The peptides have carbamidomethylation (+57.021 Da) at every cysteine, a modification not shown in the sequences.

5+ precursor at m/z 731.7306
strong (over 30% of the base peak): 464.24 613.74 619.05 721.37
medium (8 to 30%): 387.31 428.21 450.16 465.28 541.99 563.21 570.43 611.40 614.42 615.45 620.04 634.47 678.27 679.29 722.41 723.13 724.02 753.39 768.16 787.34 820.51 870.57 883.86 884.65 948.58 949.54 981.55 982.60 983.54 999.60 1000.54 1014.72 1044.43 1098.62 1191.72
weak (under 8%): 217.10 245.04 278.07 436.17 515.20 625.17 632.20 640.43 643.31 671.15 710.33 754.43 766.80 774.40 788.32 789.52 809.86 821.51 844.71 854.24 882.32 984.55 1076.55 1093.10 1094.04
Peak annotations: y8 (870.57), y10 2+ +PD (541.99), y11 2+ +G (570.43), y12 2+ +S (613.74), y13 2+ +E (678.27), y22 3+ (766.80), b2 +MI (245.04), b5 +EEH (640.43), b6 +F (787.34), b9 +PVD (1098.62), b11 2+ +MQ (679.29), b19 2+ (1093.10), a2 (217.10)
Shortlist: {"MIEEHFPVDMQVSMKPADVDESGPDGEHESGVR": 0.99}
Matched intensity: 21%; Observed mass: 3653.617 Da; Stretches of unproven order: M1-I2, E3-H5, P7-D9, M10-Q11, V12-V19, P24-D25, G26-R33

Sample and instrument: Source organism: Cutibacterium granulosum DSM 20700. Digestion protease: trypsin. MS instrument: Orbitrap Fusion Lumos | fragmentation: CID. Expect fragment mass errors of up to 0.5 m/z.